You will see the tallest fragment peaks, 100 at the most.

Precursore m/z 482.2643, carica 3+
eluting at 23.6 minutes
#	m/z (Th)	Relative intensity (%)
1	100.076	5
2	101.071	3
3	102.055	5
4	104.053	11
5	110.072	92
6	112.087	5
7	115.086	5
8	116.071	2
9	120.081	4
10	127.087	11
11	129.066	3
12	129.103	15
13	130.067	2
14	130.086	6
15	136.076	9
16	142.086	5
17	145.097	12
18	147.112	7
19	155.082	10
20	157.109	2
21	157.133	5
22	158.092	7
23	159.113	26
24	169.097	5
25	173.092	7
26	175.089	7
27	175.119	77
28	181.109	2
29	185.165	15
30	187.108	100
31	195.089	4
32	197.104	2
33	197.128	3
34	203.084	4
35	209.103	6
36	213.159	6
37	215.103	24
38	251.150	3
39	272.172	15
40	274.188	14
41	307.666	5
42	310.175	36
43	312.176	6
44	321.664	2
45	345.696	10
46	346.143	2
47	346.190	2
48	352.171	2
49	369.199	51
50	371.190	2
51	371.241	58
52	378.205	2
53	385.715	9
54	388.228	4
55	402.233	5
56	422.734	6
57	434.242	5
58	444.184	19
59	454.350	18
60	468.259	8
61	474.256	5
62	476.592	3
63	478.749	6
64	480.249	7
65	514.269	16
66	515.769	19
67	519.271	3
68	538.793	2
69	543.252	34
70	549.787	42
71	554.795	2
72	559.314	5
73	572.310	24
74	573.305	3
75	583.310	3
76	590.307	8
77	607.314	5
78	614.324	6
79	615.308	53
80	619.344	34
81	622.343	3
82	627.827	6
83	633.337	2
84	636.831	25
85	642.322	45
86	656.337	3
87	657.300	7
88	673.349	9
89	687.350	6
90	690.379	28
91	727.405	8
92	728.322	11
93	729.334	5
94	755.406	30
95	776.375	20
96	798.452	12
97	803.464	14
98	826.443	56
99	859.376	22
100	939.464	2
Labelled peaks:
| m/z | ion |
|---|---|
| 110.07 | imm(H) |
| 112.09 | imm(R-NH3) |
| 157.11 | y1-H2O |
| 158.09 | y1-NH3 |
| 175.12 | y1 |
| 181.11 | AH-CO internal |
| 185.17 | VL-CO internal |
| 187.11 | DV-CO internal |
| 195.09 | GH internal |
| 197.10 | b2-NH3 |
| 209.10 | AH internal |
| 213.16 | VL internal |
| 215.10 | DV internal |
| 251.15 | HL internal |
| 310.18 | y5++ |
| 312.18 | y2 |
| 321.66 | b6++ |
| 345.70 | y6++ |
| 352.17 | y3-NH3 |
| 369.20 | y3 |
| 378.21 | b7++ |
| 402.23 | y7++ |
| 444.18 | b4 |
| 476.59 | precursor-NH3+++ |
| 538.79 | b10++ |
| 543.25 | b5 |
| 614.32 | a6 |
| 619.34 | y5 |
| 642.32 | b6 |
| 673.35 | y6-NH3 |
| 690.38 | y6 |
| 727.41 | a7 |
| 755.41 | b7 |
| 798.45 | a8 |
| 803.46 | y7 |
| 826.44 | b8 |
Top hit: GRDDVVLAHLGHR
Estimated probability: 99%
Modified residues: none; Mass error: +1.1 ppm; Intensity explained: 55%; Cleavages seen: 8 of 12; Protein's organism: Frankia alni; Order not fixed by the main ion series: G1-D4, H9-L10

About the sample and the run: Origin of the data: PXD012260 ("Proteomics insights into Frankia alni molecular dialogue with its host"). Organism of origin: Frankia alni ACN14a. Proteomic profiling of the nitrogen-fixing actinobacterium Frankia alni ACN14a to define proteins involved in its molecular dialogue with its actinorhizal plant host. Recorded for this sample: strain: ACN14a. Protease: trypsin. The mass spectrometer was Q Exactive.